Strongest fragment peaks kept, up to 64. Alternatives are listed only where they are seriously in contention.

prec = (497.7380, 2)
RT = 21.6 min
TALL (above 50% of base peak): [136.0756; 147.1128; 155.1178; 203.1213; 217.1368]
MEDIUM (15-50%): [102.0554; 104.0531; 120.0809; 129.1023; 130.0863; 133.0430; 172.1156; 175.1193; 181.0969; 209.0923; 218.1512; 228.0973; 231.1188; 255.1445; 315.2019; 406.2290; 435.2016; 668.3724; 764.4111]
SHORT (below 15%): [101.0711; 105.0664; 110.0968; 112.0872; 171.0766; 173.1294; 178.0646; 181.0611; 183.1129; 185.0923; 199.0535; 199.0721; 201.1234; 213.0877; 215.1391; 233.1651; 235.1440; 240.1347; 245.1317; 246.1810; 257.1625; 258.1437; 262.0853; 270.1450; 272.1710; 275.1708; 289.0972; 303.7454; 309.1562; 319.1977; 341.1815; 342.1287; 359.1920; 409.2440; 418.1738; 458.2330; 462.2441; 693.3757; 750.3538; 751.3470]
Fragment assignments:
mz,ion
101.0711,immonium Q
102.0554,immonium E
104.0531,immonium M
129.1023,y1-H2O
130.0863,y1-NH3
133.0430,immonium C(cam)
147.1128,y1
217.1368,a2
245.1317,b2
257.1625,y2-H2O
258.1437,y2-NH3
275.1708,y2
418.1738,y3-NH3
435.2016,y3
Hits:
1) MIESVC[+57.0215]QK (95%)
Mods: carbamidomethylation on C6
Error: -0.9 ppm
Share of listed intensity explained: 30%
Bonds covered: 4 of 7
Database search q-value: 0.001
Taxon: Drosophila melanogaster
Precursor neutral mass: 993.461 Da
Probable co-eluting peptide: VMASSISTAK, charge 2, m/z 497.76; its peaks: y2 218.1512, y3 319.1977, y4 406.2290, y7 693.3757, y8 764.4111

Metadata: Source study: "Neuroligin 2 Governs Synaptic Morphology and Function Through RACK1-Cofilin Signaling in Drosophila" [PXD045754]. The sample comes from Drosophila melanogaster. The sample: extract: affinity pull-down. Digestion protease: trypsin. Spectra from Q Exactive, fragmentation method HCD.